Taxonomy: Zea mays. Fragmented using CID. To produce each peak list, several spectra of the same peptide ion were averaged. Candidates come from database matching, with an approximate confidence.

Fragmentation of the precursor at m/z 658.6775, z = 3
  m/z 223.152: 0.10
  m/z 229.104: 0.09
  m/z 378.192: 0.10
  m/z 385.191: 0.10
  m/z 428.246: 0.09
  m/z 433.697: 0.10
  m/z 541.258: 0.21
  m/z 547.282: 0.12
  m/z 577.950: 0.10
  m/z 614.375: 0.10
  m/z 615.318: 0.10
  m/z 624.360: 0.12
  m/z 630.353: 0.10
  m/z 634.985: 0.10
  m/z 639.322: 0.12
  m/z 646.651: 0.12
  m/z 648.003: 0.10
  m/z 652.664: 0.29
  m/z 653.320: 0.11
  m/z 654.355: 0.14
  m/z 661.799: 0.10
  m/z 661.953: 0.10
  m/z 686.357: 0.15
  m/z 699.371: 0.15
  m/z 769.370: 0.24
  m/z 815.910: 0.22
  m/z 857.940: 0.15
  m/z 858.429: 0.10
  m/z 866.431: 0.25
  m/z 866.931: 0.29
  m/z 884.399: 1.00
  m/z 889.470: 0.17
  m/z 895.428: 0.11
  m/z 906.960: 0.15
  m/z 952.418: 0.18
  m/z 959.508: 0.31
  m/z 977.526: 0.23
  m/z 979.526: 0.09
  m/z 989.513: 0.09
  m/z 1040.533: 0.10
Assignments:
385.191	y7++
433.697	y8-H2O++
541.258	y5
624.360	b6-H2O
652.664	precursor-H2O+++
654.355	y6
769.370	y7
815.910	y15++
857.940	y16-NH3++
858.429	y16-NH3++ isotope
866.431	y16++
866.931	y16++ isotope
884.399	y8
959.508	b9-H2O
977.526	b9
Proposed sequence: ELTGKLFSTIDDLDHAAK (confidence 0.90)
Mods: none; Elemental formula: C87H140N22O30; Monoisotopic mass: 1973.0106 Da; Bond coverage: 7 of 17; Residues the ladder does not order: E1-L2, G4-T9, D14-K18